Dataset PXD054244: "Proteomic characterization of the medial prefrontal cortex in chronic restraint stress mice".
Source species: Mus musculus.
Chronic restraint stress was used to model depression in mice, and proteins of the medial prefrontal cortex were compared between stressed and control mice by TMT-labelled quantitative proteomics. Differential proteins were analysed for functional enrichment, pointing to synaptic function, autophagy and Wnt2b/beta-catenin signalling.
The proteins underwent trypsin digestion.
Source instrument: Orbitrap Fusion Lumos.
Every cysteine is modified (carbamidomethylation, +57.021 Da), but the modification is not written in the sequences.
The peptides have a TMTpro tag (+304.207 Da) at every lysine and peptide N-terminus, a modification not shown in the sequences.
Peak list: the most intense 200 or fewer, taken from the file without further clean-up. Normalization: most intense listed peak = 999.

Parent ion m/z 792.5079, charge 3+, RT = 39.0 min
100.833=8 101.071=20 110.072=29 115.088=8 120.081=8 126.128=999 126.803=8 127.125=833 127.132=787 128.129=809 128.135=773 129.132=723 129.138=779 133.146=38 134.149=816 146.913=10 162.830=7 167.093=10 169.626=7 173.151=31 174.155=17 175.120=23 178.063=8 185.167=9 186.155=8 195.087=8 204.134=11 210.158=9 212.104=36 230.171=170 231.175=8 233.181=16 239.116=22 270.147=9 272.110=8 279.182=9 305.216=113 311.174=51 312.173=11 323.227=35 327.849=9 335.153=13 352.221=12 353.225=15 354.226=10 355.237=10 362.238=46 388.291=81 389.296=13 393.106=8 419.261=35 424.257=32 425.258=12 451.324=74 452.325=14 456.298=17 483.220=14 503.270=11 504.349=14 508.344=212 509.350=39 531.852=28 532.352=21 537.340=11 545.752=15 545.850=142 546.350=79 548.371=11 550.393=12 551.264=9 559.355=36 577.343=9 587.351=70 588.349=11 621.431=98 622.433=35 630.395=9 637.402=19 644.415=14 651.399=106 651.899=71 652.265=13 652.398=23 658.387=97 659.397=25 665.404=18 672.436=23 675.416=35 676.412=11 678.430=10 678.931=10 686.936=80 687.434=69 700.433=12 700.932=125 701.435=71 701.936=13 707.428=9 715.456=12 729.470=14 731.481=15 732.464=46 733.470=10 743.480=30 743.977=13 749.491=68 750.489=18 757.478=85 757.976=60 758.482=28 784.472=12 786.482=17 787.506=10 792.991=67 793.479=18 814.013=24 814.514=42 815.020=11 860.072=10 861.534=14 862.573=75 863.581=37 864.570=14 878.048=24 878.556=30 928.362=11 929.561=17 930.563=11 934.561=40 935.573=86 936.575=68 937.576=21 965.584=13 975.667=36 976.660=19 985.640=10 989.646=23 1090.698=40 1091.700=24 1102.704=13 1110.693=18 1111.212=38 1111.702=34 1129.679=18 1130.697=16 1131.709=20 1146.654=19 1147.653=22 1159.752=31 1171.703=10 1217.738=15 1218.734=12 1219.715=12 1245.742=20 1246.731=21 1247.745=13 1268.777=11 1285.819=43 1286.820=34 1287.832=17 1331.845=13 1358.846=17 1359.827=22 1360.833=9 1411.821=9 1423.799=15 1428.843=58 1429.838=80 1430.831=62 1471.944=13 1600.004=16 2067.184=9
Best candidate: GGPAAKPNVILQIGK (confident, 99%)
Elemental formula: C90[13C]21H190N22[15N]6O27
Precursor mass error: +5.8 ppm
Bonds covered: 12 of 14
From protein: Activity-regulated cytoskeleton-associated protein (Arc, Q9WV31)
Protein positions: 19-33
Order not fixed by the main ion series: P3-A4, P7-N8
Fragment matches:
imm Q: 101.071
tag reporter: 126.128
tag reporter: 127.125
tag reporter: 127.132
tag reporter: 128.129
tag reporter: 128.135
tag reporter: 129.132
tag reporter: 129.138
tag reporter: 133.146
tag reporter: 134.149
PN internal: 212.104
whole tag: 305.216
PNV internal: 311.174
ILQ internal: 355.237
b1: 362.238
b2: 419.261
PNVI internal: 424.257
PNVI internal 13C: 425.258
y1: 451.324
y1 13C: 452.325
AK internal: 504.349
y2: 508.344
y2 13C: 509.350
b6-NH3++: 537.340
b6++: 545.850
b6++ 13C: 546.350
a4: 559.355
b4: 587.351
y3: 621.431
y3 13C: 622.433
a5: 630.395
b8++: 651.399
b8++ 13C: 651.899
b8++ 13C2: 652.398
b5: 658.387
PNVILQ internal: 665.404
b9++: 700.932
b9++ 13C: 701.435
b9++ 13C2: 701.936
y4-H2O: 731.481
y4-NH3: 732.464
y4-NH3 13C: 733.470
KPNV internal: 743.480
y4: 749.491
y4 13C: 750.489
b10++: 757.478
b10++ 13C: 757.976
b10++ 13C2: 758.482
b11++: 814.013
b11++ 13C: 814.514
b11++ 13C2: 815.020
y5: 862.573
y5 13C: 863.581
b12++: 878.048
b12++ 13C: 878.556
y6: 975.667
b6: 1090.698
b6 13C: 1091.700
y9: 1285.819
y9 13C: 1286.820
y9 13C2: 1287.832